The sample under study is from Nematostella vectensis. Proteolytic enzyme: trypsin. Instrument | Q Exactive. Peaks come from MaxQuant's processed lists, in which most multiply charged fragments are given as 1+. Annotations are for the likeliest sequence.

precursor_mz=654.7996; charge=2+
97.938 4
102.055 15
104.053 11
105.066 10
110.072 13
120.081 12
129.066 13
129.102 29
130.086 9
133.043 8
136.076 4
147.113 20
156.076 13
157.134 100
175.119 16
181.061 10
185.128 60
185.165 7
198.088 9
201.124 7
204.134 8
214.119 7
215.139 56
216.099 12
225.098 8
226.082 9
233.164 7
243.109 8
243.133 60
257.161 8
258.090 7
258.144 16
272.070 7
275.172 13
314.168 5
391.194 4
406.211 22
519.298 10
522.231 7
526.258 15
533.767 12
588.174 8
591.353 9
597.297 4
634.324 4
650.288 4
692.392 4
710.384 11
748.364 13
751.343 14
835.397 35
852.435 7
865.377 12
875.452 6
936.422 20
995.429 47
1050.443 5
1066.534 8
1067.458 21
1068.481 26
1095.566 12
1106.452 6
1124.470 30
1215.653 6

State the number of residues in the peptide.
Length: 11 residues.

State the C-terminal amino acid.
Lysine (K).

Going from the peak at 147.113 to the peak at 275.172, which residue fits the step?
A gap of 128.059 fits glutamine (Q), residue mass 128.059.

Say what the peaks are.
102.055 Imm-E, 104.053 Imm-M, 129.102 y(1)-H2O, 130.086 y(1)-NH3, 133.043 Imm-C(cam), 147.113 y(1), 157.134 a(2), 185.128 b(2), 215.139 int(LE-CO), 243.133 int(LE), 257.161 y(2)-H2O, 258.144 y(2)-NH3, 275.172 y(2), 314.168 b(3), 406.211 y(3), 519.298 y(4), 634.324 y(5), 748.364 y(6), 835.397 y(7), 995.429 y(8), 1106.452 y(9)-H2O, 1124.470 y(9)

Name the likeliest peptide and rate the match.
ALEC[Carbamidomethyl]SNDLMQK
Conf.: 99%
Also possible: none in contention

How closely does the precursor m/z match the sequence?
Using the theoretical m/z of 654.7998, one obtains an error of -0.2 ppm.

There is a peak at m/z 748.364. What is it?
Ion: y(6). m/z: 748.364. Corresponds to the last 6 residues (NDLMQK), charge 1+.